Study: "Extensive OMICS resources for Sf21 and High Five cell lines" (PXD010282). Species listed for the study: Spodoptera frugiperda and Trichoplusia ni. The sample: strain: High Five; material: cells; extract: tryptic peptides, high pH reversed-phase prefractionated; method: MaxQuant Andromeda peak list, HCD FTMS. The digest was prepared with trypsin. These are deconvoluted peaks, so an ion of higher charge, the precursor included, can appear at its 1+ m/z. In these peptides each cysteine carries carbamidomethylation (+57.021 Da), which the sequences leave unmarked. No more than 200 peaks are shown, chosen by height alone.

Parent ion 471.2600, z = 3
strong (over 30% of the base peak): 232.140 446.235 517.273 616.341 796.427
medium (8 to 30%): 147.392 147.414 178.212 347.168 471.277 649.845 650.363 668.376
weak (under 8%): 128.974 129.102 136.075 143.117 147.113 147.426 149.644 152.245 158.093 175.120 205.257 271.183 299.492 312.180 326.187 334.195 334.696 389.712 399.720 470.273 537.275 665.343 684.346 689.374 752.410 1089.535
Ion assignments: y1-17 (158.093), y1 (175.120), y2 (232.140), b6^2 (334.696), y3 (347.168), b7-18^2 (389.712), y4 (446.235), y5 (517.273), y6 (616.341), y12^2 (649.845), b6-18 (650.363), b6 (668.376), b7 (796.427)
Ranked matches:
1. IAREPTQVAVDGR [very high]
PTMs: none | Formula: C59H102N20O20 | Calculated monoisotopic mass: 1410.7579 Da | Explained intensity: 71% | Bond coverage: 8 of 12 | Stretches of unproven order: A2-T6